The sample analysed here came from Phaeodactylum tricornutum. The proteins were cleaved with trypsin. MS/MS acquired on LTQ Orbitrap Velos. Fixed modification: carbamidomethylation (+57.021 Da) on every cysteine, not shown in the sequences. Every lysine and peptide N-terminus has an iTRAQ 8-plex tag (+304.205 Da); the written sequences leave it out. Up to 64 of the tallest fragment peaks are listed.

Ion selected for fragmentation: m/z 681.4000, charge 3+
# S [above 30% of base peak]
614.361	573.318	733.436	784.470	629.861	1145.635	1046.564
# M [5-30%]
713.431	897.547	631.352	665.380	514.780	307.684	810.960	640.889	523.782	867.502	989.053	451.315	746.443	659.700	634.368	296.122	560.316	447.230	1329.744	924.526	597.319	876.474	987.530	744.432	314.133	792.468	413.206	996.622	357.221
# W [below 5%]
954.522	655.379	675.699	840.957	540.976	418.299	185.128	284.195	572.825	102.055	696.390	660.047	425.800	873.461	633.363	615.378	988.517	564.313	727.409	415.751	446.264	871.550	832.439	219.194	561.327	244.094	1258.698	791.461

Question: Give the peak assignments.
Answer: y4+ (446.264), y6+ (614.361), y6++ (307.684), y7+ (713.431), y7++ (357.221), y8+ (784.470), y9+ (897.547), y10+ (996.622), y13++ (655.379), b3+ (634.368), b4+ (733.436), b7+ (1046.564), b8+ (1145.635), b9+ (1258.698), b10+ (1329.744), y7-NH3+ (696.390), int IA (185.128), int VIA (284.195), int PSE-H2O (296.122), int PSE (314.133), int PSEVIA (597.319), Imm-E (102.055)

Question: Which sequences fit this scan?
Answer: SLEVPSEVIAVPATIGR (99%)

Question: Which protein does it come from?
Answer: Ribosome biogenesis protein WDR12 homolog (PHATRDRAFT_43574, B7FSP6), residues 40 to 56.

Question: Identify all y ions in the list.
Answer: y4, y6, y7, y8, y9, y10 and y13.

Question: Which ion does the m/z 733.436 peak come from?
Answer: It is b4+ at m/z 733.436: the first 4 residues (SLEV), charge 1+.

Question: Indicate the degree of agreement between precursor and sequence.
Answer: The calculated m/z is 681.3981, so the error is +2.7 ppm.